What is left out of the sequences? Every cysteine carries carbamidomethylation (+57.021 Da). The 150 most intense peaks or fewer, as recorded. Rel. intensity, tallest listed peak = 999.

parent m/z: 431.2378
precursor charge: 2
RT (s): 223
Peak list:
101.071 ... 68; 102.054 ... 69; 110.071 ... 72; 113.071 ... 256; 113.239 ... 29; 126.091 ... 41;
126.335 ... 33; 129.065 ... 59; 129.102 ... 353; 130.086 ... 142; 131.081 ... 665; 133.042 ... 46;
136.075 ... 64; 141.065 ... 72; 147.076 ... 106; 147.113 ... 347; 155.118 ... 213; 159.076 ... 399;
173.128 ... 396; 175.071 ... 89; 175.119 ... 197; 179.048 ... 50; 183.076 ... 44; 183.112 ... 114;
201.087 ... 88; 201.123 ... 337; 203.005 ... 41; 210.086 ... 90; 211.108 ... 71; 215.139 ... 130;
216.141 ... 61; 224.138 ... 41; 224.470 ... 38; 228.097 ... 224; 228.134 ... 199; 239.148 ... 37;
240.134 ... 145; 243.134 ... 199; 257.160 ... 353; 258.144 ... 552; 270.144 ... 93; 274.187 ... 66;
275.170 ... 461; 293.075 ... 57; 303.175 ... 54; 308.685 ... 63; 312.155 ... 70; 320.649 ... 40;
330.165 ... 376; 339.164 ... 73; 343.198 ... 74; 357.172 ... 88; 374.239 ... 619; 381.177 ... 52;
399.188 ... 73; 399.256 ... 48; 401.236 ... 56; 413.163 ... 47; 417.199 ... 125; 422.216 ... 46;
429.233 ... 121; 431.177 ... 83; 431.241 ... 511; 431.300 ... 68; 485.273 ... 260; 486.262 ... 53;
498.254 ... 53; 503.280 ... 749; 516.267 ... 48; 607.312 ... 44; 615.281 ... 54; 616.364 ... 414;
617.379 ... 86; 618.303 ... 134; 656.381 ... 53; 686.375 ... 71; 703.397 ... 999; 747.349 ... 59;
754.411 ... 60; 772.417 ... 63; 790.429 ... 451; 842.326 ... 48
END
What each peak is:
147.113	y1
275.170	y2
374.239	y3
503.280	y4
616.364	y5
308.685	y5(2+)
703.397	y6
790.429	y7
159.076	b2
129.102	y1-H2O
130.086	y1-NH3
257.160	y2-H2O
258.144	y2-NH3
485.273	y4-H2O
686.375	y6-NH3
343.198	y6-H2O(2+)
772.417	y7-H2O
141.065	b2-H2O
228.097	b3-H2O
131.081	a2
147.076	SS-CO internal
173.128	SL-CO internal
175.071	SS internal
183.112	SL-H2O internal
201.123	SL internal
215.139	LE-CO internal
228.134	VQ internal
243.134	LE internal
312.155	SLE-H2O internal
330.165	SLE internal
417.199	SSLE internal
429.233	SLEV internal
101.071	imm(Q)
102.054	imm(E)
Possible peptides:
- ASSLEVQK (99%)
Chemical formula: C36H64N10O14; Calculated mass: 860.4603 Da; Mass error: +0.8 ppm; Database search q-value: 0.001

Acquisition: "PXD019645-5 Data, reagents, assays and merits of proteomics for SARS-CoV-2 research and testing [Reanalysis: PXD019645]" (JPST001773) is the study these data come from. Proteins were subjected to digestion with trypsin. The instrument in this experiment was Orbitrap Fusion Lumos.